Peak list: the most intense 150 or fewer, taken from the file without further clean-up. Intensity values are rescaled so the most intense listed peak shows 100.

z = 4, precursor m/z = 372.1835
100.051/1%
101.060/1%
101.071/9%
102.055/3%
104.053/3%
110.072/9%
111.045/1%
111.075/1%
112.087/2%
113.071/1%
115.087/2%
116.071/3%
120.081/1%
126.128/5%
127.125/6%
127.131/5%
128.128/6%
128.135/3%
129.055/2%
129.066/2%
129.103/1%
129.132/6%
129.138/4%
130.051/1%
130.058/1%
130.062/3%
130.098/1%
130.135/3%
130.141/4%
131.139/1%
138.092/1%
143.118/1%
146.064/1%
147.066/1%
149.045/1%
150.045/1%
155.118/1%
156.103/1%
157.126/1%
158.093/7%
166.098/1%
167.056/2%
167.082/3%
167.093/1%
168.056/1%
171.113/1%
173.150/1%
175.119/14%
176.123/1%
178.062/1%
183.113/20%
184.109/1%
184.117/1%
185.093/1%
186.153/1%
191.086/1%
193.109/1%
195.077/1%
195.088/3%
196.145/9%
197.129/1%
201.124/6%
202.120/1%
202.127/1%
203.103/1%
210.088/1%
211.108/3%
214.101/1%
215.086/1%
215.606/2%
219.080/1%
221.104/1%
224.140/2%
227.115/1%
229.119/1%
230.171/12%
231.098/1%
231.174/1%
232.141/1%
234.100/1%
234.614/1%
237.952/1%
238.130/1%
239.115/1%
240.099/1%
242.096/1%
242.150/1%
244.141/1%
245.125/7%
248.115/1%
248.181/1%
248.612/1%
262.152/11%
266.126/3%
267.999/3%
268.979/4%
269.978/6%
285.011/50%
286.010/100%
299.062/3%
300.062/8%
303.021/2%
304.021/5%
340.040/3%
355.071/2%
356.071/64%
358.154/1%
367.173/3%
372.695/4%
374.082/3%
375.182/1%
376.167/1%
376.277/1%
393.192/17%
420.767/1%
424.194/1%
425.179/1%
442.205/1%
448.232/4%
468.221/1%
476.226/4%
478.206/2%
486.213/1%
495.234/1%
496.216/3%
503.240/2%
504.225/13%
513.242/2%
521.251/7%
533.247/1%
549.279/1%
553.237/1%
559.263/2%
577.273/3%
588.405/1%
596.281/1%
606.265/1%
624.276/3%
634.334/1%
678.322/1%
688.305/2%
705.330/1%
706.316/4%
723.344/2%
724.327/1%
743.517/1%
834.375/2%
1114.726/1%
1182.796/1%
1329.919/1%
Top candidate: EVAGHTEQLQMSR
Estimated confidence: 90%
Modified residues: none
Monoisotopic mass: 1484.7042 Da
Bonds covered: 7 of 12
From protein: Keratin, type I cytoskeletal 19 (KRT19, P08727)
Position in protein: 281-293
Order taken from the database: E1-V2, A3-E7
Explained peaks:
* 175.119 = y1+ +R
* 262.152 = y2+ +S
* 393.192 = y3+ +M
* 521.251 = y4+ +Q
* 634.334 = y5+ +L
* 229.119 = b2+ +EV
* 724.327 = b7+
* 158.093 = y1-NH3+
* 244.141 = y2-H2O+
* 245.125 = y2-NH3+
* 375.182 = y3-H2O+
* 376.167 = y3-NH3+
* 503.240 = y4-H2O+
* 504.225 = y4-NH3+
* 211.108 = b2-H2O+
* 476.226 = b5-H2O+
* 577.273 = b6-H2O+
* 706.316 = b7-H2O+
* 834.375 = b8-H2O+
* 102.055 = a1+
* 201.124 = a2+
* 266.126 = internal AGH
* 367.173 = internal AGHT
* 425.179 = internal GHTE
* 496.216 = internal HTEQ
* 101.071 = imm. Q
* 104.053 = imm. M
* 110.072 = imm. H
* 112.087 = imm. R-NH3
* 126.128 = reporter
* 127.125 = reporter
* 127.131 = reporter
* 128.128 = reporter
* 128.135 = reporter
* 129.132 = reporter
* 129.138 = reporter
* 130.135 = reporter
* 130.141 = reporter
* 131.139 = reporter
* 111.075 = imm. H isotope
* 176.123 = y1+ isotope
* 202.127 = a2+ isotope

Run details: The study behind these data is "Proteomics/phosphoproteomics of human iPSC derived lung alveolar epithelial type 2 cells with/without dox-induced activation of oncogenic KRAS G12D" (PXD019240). Taxonomy: Homo sapiens. Conditions of this sample: strain: iPSC line with NKX2-1 GFP and SFTPC tdTomato reporters; material: iPSC-derived alveolar epithelial type 2 cells; genotype: doxycycline-inducible KRAS G12D in AAVS1; extract: whole proteome; tmt mix: doxycycline vs vehicle. Proteins were cut into peptides with trypsin. Instrument used: Q Exactive HF-X. Fragment peaks have been charge-reduced to 1+ wherever their charge could be determined.